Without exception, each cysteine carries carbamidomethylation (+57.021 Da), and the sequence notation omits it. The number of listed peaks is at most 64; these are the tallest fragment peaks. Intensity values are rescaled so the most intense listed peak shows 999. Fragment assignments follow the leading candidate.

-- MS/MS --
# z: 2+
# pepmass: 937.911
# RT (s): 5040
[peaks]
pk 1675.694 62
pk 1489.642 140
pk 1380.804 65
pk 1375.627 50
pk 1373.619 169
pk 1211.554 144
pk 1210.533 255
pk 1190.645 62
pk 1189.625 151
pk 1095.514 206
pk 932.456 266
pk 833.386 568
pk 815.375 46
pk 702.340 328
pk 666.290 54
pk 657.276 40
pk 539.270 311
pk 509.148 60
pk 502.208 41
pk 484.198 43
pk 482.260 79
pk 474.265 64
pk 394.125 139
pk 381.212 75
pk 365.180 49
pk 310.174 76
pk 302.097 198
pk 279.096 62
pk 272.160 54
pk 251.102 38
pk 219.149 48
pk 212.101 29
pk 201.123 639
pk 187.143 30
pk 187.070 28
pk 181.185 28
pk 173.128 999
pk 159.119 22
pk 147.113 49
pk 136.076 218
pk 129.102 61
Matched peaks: y1 +K (147.113) | y2 +Y (310.174) | y3 +A (381.212) | y4 +T (482.260) | y6 +YG (702.340) | y7 +M (833.386) | y8 +V (932.456) | y9 +Y (1095.514) | y10 +D (1210.533) | y11 +Y (1373.619) | b2 +SL (201.123) | b3 +A (272.160) | b5 +DD (502.208) | y1-H2O (129.102) | y7-H2O (815.375) | b5-H2O (484.198) | a2 (173.128) | AD internal (187.070) | DY-CO internal (251.102) | DY internal (279.096) | ADD internal (302.097) | DDY internal (394.125) | DDYD internal (509.148) | imm. Y (136.076)
Candidate sequences: {"SLADDYDYVMYGTAYK": "99%"}
Calculated mass: 1873.8080 Da
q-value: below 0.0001
Protein match: DNA-directed RNA polymerases I, II, and III subunit RPABC3 (RPB8, P20436)
Location: 88-103
Order not fixed by the main ion series: S1-L2, Y11-G12

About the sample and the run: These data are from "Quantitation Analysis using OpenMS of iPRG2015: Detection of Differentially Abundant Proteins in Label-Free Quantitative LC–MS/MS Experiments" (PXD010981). Source organism: Saccharomyces cerevisiae. The protein sample was treated with trypsin for digestion. The peptide ions were fragmented by HCD; the mass spectrometer was Q Exactive.